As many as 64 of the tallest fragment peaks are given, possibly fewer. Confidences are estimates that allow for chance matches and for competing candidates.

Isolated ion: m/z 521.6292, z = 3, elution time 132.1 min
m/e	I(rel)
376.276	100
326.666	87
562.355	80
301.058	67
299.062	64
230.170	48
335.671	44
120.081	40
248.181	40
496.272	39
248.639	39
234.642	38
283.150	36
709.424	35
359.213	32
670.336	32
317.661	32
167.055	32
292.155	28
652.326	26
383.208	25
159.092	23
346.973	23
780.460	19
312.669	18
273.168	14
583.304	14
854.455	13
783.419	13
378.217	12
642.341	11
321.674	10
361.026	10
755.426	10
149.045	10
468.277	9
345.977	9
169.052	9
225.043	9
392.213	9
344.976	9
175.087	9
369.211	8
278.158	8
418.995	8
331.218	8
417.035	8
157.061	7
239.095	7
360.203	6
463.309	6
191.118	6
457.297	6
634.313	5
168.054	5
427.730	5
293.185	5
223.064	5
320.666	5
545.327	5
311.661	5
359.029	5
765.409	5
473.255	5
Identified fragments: 376.276 y1+ +K(tmt); 562.355 y2+ +W; 709.424 y3+ +F; 780.460 y4+ +A; 359.213 b1+ +(tmt)-E; 496.272 b2+ +H; 248.639 b2++; 583.304 b3+ +S; 292.155 b3++; 670.336 b4+ +S; 335.671 b4++; 783.419 b5+ +L; 392.213 b5++; 854.455 b6+ +A; 427.730 b6++; 545.327 y2-NH3+; 273.168 y2-NH3++; 283.150 b3-H2O++; 652.326 b4-H2O+; 326.666 b4-H2O++; 765.409 b5-H2O+; 383.208 b5-H2O++; 331.218 a1+; 468.277 a2+; 642.341 a4+; 755.426 a5+; 120.081 Imm-F; 159.092 Imm-W; 230.170 cleaved tag
Candidate sequences:
- (tmt)-EHSSLAFWK(tmt) - 99%
Formula: C68[13C]8H113N15[15N]2O18
Mass error: -0.1 ppm
Share of listed intensity explained: 62%
Bond coverage: 8 of 8
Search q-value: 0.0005
Protein's organism: Homo sapiens
Precursor neutral mass: 1561.866 Da

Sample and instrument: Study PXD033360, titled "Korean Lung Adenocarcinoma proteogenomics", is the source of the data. The sample was prepared from Homo sapiens. Experimental condition: material: lung tissue; clinical group: never-smoker lung adenocarcinoma without EGFR or ALK alteration; extract: tryptic peptides, high-pH reversed-phase fraction, global proteome; fraction: 2. The proteins had been digested by trypsin. For these measurements the instrument was Q Exactive and fragmentation was done by HCD.